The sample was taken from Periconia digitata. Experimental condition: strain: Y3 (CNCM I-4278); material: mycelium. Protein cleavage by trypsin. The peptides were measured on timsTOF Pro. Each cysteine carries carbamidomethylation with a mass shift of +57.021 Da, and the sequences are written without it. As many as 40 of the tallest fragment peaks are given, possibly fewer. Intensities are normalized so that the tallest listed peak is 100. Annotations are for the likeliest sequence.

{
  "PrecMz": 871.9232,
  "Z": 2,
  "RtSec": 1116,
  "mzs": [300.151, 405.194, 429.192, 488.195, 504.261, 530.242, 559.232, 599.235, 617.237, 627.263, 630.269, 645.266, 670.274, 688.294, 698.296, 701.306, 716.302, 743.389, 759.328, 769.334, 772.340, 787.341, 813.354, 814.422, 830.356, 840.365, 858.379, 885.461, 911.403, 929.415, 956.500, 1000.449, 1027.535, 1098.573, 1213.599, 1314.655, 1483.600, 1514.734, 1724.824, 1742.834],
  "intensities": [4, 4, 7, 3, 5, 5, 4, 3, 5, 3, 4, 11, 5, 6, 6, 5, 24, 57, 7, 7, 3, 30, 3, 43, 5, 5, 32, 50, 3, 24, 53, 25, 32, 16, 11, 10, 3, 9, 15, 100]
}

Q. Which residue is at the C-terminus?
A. Lysine (K).

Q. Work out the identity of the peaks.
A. b3 (300.15), y3 (405.19), b4 (429.19), y4 (504.26), b5 (530.24), b6-H2O (627.26), b6 (645.27), b7-H2O (698.30), b7 (716.30), y7 (743.39), b8-H2O (769.33), b8 (787.34), y8 (814.42), b9-H2O (840.37), b9 (858.38), y9 (885.46), b10-H2O (911.40), b10 (929.42), y10 (956.50), b11 (1000.45), y11 (1027.54), y12 (1098.57), y13 (1213.60), y14 (1314.66), y16 (1514.73), parent (1742.83)

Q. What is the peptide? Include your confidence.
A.
1. VEAETDAAAAAPAAVEEK: very high